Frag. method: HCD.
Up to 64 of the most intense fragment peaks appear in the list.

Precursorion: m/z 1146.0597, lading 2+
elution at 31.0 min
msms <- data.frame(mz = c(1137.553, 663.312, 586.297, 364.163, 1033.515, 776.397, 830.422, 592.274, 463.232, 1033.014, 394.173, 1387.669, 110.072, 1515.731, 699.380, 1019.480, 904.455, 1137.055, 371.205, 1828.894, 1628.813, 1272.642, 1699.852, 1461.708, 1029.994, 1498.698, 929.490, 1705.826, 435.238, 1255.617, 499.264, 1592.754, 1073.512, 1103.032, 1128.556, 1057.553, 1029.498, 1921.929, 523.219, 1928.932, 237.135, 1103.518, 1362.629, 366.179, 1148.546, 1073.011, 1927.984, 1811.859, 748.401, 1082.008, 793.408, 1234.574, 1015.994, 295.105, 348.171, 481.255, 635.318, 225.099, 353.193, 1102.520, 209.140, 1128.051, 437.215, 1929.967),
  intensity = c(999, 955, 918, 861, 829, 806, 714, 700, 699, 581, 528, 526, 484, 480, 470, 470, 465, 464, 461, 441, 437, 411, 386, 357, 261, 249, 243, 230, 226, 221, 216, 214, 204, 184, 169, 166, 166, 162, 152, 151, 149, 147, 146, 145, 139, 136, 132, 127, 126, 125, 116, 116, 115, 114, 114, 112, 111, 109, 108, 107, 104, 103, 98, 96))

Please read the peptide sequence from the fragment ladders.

The uncharged mass of the precursor at m/z 1146.0597 (2+) is 2290.105 Da.

Beginning at water plus a proton (19.018), read the y ions from the C-terminus:
y ion 371.205: +352.187 = a gap (residues unknown)
y ion 499.264: +128.059 = Q
y ion 586.297: +87.033 = S
y ion 699.380: +113.083 = L/I
y ion 830.422: +131.042 = M
y ion 929.490: +99.068 = V
y ion 1057.553: +128.063 = Q
y ion 1272.642: +215.089 = a gap, perhaps N + T, or Q + S
y ion 1387.669: +115.027 = D
y ion 1515.731: +128.062 = Q
y ion 1628.813: +113.082 = L/I
y ion 1699.852: +71.039 = A
y ion 1828.894: +129.042 = E
Last y ion to MH+: 462.22 = a gap (residues unknown)

Starting from a proton (1.007), the b series reads from the N-terminus:
b ion 364.163: +363.156 = a gap (residues unknown)
b ion 463.232: +99.069 = V
b ion 592.274: +129.042 = E
b ion 663.312: +71.038 = A
b ion 776.397: +113.085 = L/I
b ion 904.455: +128.058 = Q
b ion 1019.480: +115.025 = D
b ion 1234.574: +215.094 = a gap, perhaps N + T, or Q + S
b ion 1362.629: +128.055 = Q
b ion 1461.708: +99.079 = V
b ion 1592.754: +131.046 = M
b ion 1705.826: +113.072 = L/I

Reading, N- to C-terminus: [363.156 Da]VEALQD[215.094 Da]QVMLSQ[352.187 Da] (unresolved stretches are given as masses). Mass does not tell L from I, so L stands for either.

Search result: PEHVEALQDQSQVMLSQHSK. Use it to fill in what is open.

The gap of 363.156 is PEH, calculated 363.154.
The gap of 215.094 is QS, calculated 215.091.
The gap of 352.187 is HSK, calculated 352.186.
The whole peptide comes to 2290.101 Da, against 2290.105 measured.

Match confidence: 0.99
Fragment ions: 371.205 -> y3 | 499.264 -> y4 | 586.297 -> y5 | 699.380 -> y6 | 830.422 -> y7 | 929.490 -> y8 | 1057.553 -> y9 | 1272.642 -> y11 | 1387.669 -> y12 | 1515.731 -> y13 | 1628.813 -> y14 | 1699.852 -> y15 | 1828.894 -> y16 | 1033.014 -> y18++ | 364.163 -> b3 | 463.232 -> b4 | 592.274 -> b5 | 663.312 -> b6 | 776.397 -> b7 | 904.455 -> b8 | 1019.480 -> b9 | 1234.574 -> b11 | 1362.629 -> b12 | 1461.708 -> b13 | 1592.754 -> b14 | 1705.826 -> b15 | 1029.498 -> b18++ | 1073.011 -> b19++ | 353.193 -> y3-H2O | 481.255 -> y4-H2O | 1255.617 -> y11-NH3 | 1498.698 -> y13-NH3 | 1811.859 -> y16-NH3 | 435.238 -> a4 | 635.318 -> a6 | 748.401 -> a7 | 1137.055 -> precursor-H2O++ | 1137.553 -> precursor-NH3++ | 209.140 -> int. HV-CO | 225.099 -> int. HS | 237.135 -> int. HV | 348.171 -> int. EHV-H2O | 366.179 -> int. EHV | 437.215 -> int. HVEA | 110.072 -> immonium H | 1029.994 -> b18++ 13C | 1033.515 -> y18++ 13C | 1073.512 -> b19++ 13C